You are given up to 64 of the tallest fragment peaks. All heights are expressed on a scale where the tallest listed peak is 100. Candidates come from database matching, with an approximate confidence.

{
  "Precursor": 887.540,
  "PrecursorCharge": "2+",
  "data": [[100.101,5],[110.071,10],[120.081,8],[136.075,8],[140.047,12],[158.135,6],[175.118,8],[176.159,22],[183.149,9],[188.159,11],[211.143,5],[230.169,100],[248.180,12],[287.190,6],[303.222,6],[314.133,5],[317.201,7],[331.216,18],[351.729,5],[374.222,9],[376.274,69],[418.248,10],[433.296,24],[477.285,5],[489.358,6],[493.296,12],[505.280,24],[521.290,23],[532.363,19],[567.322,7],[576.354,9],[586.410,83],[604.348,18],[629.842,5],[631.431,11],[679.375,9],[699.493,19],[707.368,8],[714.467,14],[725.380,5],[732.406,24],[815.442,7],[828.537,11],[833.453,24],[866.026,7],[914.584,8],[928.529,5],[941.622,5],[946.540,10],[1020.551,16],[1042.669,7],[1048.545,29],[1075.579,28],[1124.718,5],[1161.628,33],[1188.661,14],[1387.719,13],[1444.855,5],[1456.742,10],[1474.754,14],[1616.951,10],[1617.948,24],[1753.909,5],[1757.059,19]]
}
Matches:
* [+229.1629]-TSSVQTIELPIK[+229.1629]: almost certain, 99%
Theoretical neutral mass: 1773.0653 Da | Bond coverage: 11 of 11 | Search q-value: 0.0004 | From protein: Fibronectin type-III domain-containing protein (NEMVEDRAFT_v1g242265, A7S1W3)
Peak identities: 376.27 y1 | 489.36 y2 | 586.41 y3 | 699.49 y4 | 828.54 y5 | 941.62 y6 | 1042.67 y7 | 331.22 b1 | 418.25 b2 | 505.28 b3 | 604.35 b4 | 732.41 b5 | 833.45 b6 | 946.54 b7 | 1075.58 b8 | 1188.66 b9 | 815.44 b6-H2O | 928.53 b7-H2O | 303.22 a1 | 477.29 a3 | 576.35 a4 | 230.17 cleaved tag

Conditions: The sample comes from Nematostella vectensis. The sample: material: decellularized mesoglea (extracellular matrix). Protease used: trypsin. Instrument used: Q Exactive.